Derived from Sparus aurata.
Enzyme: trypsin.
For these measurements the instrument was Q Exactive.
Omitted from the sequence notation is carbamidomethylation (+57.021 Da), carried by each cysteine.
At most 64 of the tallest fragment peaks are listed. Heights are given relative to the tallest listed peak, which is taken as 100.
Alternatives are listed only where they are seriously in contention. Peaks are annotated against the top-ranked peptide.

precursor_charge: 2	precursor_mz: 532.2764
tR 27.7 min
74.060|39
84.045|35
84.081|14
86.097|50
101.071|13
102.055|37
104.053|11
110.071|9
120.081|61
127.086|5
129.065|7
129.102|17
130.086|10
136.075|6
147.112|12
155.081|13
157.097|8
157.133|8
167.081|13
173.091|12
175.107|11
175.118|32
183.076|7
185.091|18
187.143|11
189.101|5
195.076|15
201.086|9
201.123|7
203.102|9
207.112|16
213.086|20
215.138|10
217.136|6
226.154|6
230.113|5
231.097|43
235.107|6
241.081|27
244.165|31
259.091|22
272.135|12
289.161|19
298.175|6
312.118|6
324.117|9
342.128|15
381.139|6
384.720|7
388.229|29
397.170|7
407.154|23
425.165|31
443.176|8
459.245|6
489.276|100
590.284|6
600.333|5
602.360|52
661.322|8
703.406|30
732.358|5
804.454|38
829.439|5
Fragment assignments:
- y1, 175.118
- y2, 289.161
- y3, 388.229
- y4, 489.276
- y5, 602.360
- y6, 703.406
- y7, 804.454
- b2, 259.091
- y2-NH3, 272.135
- b2-H2O, 241.081
- b3-H2O, 342.128
- b4-H2O, 443.176
- a1, 102.055
- a2, 231.097
- TT-CO internal, 175.107
- TT-H2O internal, 185.091
- TL-CO internal, 187.143
- TV internal, 201.123
- TT internal, 203.102
- TL internal, 215.138
- T immonium, 74.060
- E-H2O immonium, 84.045
- L/I immonium, 86.097
Match: EETTLTVNR isolated at M+1
ID confidence: 0.90
Not ruled out: none close
Modifications: none; Calculated mass: 1061.5353 Da; Matched intensity: 58%; Measured neutral mass: 1062.538 Da (M+1 peak)
Likely also present: EAEAAMFHR, charge 2, m/z 531.25; its peaks: b2 201.086, y3 459.245, y4 590.284, y5 661.322, y6 732.358